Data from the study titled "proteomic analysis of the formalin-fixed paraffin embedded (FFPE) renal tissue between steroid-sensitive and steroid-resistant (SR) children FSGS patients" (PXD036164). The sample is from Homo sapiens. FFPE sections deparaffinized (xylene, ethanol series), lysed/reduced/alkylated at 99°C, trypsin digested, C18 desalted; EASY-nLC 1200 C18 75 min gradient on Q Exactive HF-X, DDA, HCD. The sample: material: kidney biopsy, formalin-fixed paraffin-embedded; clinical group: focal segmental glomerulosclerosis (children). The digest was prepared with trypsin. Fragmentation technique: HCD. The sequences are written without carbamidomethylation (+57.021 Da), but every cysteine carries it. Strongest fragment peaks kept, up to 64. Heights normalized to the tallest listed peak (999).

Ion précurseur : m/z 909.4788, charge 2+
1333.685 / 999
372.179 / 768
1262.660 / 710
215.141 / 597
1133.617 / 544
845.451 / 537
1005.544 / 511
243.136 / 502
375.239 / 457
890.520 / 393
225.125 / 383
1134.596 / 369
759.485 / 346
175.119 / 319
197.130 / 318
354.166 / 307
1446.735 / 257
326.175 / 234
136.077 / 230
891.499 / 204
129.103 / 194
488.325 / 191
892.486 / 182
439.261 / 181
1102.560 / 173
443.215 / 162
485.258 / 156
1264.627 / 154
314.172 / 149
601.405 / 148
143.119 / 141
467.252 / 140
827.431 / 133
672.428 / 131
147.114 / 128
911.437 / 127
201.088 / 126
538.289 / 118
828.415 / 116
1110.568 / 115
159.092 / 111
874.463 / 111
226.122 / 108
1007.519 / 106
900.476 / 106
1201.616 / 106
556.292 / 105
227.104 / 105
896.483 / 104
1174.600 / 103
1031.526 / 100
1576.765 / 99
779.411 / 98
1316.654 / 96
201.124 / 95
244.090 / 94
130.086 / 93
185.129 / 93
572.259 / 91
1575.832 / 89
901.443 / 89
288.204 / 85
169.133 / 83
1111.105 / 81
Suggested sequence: EIEIAEQDMSALISLR, probability 0.99
PTMs: none | Chemical formula: C77H132N20O28S | Theoretical neutral mass: 1816.9241 Da | Mass error: +10.4 ppm | Intensity explained: 64% | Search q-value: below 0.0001 | Source protein: S-adenosylhomocysteine hydrolase-like protein 1 (AHCYL1, O43865) | Residues: 119-134 | Species: Homo sapiens | Order taken from the database: E1-I2
Fragment ions: 1333.685 [y12], 372.179 [b3], 1262.660 [y11], 215.141 [a2], 1133.617 [y10], 1005.544 [y9], 243.136 [b2], 375.239 [y3], 890.520 [y8], 225.125 [b2-18], 759.485 [y7], 175.119 [y1], 354.166 [b3-18], 1446.735 [y13], 488.325 [y4], 443.215 [int(EIAE)], 485.258 [b4], 314.172 [int(EIA)], 601.405 [y5], 467.252 [b4-18], 672.428 [y6], 201.088 [int(AE)], 538.289 [b5-18], 900.476 [precursor-18^2], 556.292 [b5], 779.411 [y14-18^2], 1316.654 [y12-17], 201.124 [int(IS)], 185.129 [int(IA)], 1575.832 [y14], 288.204 [y2]